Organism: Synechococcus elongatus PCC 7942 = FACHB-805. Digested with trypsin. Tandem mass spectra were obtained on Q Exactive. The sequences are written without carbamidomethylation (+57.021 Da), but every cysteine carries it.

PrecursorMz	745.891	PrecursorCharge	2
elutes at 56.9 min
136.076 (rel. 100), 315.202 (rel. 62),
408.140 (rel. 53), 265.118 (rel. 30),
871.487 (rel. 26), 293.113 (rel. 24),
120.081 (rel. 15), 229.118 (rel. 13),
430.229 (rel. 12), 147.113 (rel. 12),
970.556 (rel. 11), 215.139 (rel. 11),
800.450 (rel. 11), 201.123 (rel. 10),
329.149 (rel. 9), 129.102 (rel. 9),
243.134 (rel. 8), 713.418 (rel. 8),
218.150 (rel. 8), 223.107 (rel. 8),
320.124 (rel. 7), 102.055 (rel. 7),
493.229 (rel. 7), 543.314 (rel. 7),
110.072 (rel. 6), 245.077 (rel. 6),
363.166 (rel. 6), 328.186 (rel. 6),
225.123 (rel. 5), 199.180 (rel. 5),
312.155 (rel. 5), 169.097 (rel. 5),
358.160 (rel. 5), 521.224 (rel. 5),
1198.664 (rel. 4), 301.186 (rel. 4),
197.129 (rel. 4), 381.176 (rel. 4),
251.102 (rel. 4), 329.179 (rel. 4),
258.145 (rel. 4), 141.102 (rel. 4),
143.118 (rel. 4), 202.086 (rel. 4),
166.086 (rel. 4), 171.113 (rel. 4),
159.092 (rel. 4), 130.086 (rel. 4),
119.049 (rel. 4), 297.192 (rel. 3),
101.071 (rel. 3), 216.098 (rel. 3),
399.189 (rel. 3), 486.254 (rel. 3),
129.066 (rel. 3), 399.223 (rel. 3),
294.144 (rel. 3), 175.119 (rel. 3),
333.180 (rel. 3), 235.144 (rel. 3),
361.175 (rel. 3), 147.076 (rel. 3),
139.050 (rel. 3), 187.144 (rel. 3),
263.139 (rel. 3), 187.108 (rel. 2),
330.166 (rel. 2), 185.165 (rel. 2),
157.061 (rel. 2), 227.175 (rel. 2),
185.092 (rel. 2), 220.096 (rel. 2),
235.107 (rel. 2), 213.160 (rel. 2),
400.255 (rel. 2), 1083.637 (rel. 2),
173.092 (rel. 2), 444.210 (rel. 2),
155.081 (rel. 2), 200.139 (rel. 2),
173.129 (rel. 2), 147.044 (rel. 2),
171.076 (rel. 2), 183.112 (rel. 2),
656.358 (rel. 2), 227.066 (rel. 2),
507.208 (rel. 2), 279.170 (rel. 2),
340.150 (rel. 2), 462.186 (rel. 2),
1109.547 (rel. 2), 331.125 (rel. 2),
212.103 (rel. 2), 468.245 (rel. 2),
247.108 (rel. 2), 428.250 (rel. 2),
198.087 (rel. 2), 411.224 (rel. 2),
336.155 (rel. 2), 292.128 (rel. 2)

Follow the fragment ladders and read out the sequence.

Precursor m/z 745.891, charge 2+, neutral mass 1489.767 Da.

y series, read from the C-terminus, starting from water plus a proton (19.018):
y1 147.113: +128.095 = K
y2 218.150: +71.037 = A
y3 315.202: +97.052 = P
y4 430.229: +115.027 = D
y5 543.314: +113.085 = L/I
y7 713.418: +170.104 = a gap consistent with A + V, or G + L/I
y8 800.450: +87.032 = S
y9 871.487: +71.037 = A
y10 970.556: +99.069 = V
y11 1083.637: +113.081 = L/I
y12 1198.664: +115.027 = D
Whole peptide (MH+) minus the last y ion: 292.11 = a gap consistent with E + Y

b ladder (N-terminus first), start = proton (1.007):
b2 293.113: +292.106 = a gap consistent with E + Y
b3 408.140: +115.027 = D
b4 521.224: +113.084 = L/I

Combined: [gap 292.106]DLVAS[gap 170.104]LDPAK. These steps give only the mass of each gap. Mass does not tell L from I, so L stands for either.

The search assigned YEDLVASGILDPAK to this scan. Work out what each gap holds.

The gap of 292.106 is YE, calculated 292.106.
The gap of 170.104 is GI, calculated 170.106.
Whole peptide: calculated 1489.766 Da, measured 1489.767.

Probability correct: 0.99
Fragment matches:
- 102.06: imm E
- 129.10: y1-H2O
- 130.09: y1-NH3
- 136.08: imm Y
- 141.10: internal-PA-CO
- 143.12: internal-VA-CO
- 147.11: y1
- 169.10: internal-PA
- 171.11: internal-VA
- 185.17: internal-LV-CO
- 198.09: internal-ASG-H2O
- 199.18: internal-IL-CO
- 200.14: y2-H2O
- 201.12: y2-NH3
- 213.16: internal-LV
- 216.10: internal-ASG
- 218.15: y2
- 227.07: internal-ED-H2O
- 227.18: internal-IL
- 229.12: internal-DL
- 245.08: internal-ED
- 258.15: internal-VAS
- 265.12: a2
- 293.11: b2
- 297.19: y3-H2O
- 315.20: y3
- 328.19: internal-DLV
- 329.18: internal-ASGI
- 340.15: internal-EDL-H2O
- 358.16: internal-EDL
- 399.22: internal-DLVA
- 408.14: b3
- 430.23: y4
- 493.23: a4
- 521.22: b4
- 543.31: y5
- 713.42: y7
- 800.45: y8
- 871.49: y9
- 970.56: y10
- 1083.64: y11
- 1198.66: y12